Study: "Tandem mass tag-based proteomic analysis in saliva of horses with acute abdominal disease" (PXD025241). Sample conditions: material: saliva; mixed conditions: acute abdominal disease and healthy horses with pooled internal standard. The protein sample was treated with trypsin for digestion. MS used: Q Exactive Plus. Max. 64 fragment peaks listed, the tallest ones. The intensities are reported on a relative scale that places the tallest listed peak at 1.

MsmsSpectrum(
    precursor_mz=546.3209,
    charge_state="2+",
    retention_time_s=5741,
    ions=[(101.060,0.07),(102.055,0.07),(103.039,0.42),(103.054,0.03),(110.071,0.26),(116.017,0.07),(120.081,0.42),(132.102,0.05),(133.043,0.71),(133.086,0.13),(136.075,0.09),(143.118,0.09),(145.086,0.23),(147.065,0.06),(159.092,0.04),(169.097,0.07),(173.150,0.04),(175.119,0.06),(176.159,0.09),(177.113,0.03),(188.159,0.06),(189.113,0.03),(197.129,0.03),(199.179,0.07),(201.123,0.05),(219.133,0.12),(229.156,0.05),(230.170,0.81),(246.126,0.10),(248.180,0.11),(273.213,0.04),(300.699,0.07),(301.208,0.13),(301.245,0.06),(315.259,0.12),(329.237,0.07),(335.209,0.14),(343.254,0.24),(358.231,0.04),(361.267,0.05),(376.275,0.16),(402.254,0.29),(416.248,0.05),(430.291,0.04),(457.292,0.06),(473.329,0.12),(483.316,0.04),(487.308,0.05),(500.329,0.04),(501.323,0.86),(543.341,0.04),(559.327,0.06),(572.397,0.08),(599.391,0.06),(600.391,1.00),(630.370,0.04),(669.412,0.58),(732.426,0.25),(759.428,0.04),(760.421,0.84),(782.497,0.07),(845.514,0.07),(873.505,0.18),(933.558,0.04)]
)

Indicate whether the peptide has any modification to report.
Yes, this peptide carries a TMT 6/10/11-plex tag on the N-terminus and carbamidomethylation on C5.

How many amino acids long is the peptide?
The peptide has 8 residues.

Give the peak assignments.
600.39,b4
501.32,b3
760.42,b5
230.17,whole tag
133.04,immonium C(cam)
402.25,b2
732.43,a5
873.51,b6
301.21,b1
219.13,y2
473.33,a3
572.40,a4
845.51,a6
201.12,y2-H2O
483.32,b3-H2O
273.21,a1

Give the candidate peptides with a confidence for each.
[TMT6plex]-ATVVC[Carbamidomethyl]LIS (confident)

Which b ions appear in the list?
b1, b2, b3, b4, b5 and b6.

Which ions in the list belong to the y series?
y2.